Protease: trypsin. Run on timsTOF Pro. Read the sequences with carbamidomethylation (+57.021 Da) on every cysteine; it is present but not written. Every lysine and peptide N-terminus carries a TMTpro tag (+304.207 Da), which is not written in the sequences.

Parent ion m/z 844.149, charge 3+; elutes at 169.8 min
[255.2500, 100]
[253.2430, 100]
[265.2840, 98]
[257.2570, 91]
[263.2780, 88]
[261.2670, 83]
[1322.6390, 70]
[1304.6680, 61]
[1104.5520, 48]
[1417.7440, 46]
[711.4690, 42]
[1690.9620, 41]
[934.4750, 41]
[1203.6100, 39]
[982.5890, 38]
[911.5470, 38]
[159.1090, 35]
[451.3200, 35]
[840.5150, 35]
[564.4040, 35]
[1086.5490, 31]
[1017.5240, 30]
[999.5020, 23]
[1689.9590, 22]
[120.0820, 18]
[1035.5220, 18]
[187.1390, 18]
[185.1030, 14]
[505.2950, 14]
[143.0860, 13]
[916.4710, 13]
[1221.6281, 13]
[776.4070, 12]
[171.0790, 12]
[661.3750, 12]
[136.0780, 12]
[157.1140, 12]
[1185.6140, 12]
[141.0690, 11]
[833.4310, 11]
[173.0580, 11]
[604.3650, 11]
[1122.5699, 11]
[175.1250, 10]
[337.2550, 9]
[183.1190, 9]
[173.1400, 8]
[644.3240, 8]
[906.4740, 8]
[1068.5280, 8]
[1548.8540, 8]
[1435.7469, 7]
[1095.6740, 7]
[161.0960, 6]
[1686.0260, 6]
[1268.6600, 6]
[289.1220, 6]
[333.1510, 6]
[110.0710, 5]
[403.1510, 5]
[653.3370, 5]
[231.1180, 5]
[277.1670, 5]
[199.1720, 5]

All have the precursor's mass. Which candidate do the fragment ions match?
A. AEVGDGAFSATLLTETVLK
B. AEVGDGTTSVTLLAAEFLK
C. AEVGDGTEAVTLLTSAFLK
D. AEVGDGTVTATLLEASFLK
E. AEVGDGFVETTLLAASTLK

Answer B: AEVGDGTTSVTLLAAEFLK.

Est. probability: 0.99
Peaks accounted for: 120.0820 -> F immonium; 451.3200 -> y1; 505.2950 -> b2; 564.4040 -> y2; 604.3650 -> b3; 661.3750 -> b4; 711.4690 -> y3; 776.4070 -> b5; 833.4310 -> b6; 840.5150 -> y4; 911.5470 -> y5; 916.4710 -> b7-18; 934.4750 -> b7; 982.5890 -> y6; 1017.5240 -> b8-18; 1035.5220 -> b8; 1095.6740 -> y7; 1104.5520 -> b9-18; 1122.5699 -> b9; 1203.6100 -> b10-18; 1221.6281 -> b10; 1304.6680 -> b11-18; 1417.7440 -> b12-18; 1435.7469 -> b12; 1548.8540 -> b13